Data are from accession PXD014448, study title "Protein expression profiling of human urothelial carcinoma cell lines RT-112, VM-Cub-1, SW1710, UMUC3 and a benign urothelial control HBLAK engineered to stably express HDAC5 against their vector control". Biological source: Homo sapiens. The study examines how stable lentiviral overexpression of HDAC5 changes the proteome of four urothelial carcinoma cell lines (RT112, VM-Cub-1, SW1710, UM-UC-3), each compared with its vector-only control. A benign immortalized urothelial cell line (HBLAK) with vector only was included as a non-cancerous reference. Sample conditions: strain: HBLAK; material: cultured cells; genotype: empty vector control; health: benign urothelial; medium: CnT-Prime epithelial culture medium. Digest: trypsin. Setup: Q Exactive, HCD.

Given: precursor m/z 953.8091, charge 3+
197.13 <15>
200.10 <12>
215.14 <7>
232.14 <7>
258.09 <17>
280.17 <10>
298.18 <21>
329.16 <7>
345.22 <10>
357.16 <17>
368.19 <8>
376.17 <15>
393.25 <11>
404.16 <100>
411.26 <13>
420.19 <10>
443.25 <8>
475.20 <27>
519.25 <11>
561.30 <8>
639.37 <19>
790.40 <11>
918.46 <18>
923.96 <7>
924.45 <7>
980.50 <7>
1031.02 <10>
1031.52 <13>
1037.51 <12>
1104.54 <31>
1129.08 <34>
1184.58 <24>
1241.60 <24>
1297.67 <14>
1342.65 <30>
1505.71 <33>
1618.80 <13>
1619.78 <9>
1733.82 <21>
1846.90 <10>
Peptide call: C[Pyro-carbamidomethyl]FLAQPVTLLDIYTHWQQTSELGR
Probability correct: 70%
Peak annotations:
int. PV	197.13
int. AQ	200.10
int. TL	215.14
y2+	232.14
int. PVT-H2O	280.17
int. PVT	298.18
y3+	345.22
a3+	376.17
b3+	404.16
int. PVTL	411.26
int. TLLD	443.25
b4+	475.20
y5+	561.30
int. PVTLLD	639.37
y7+	790.40
y8+	918.46
y15++	923.96
y16++	980.50
y17++	1031.02
y17++ isotope	1031.52
y9+	1104.54
y19++	1129.08
y10+	1241.60
y11+	1342.65
y12+	1505.71
y14+	1733.82
y15+	1846.90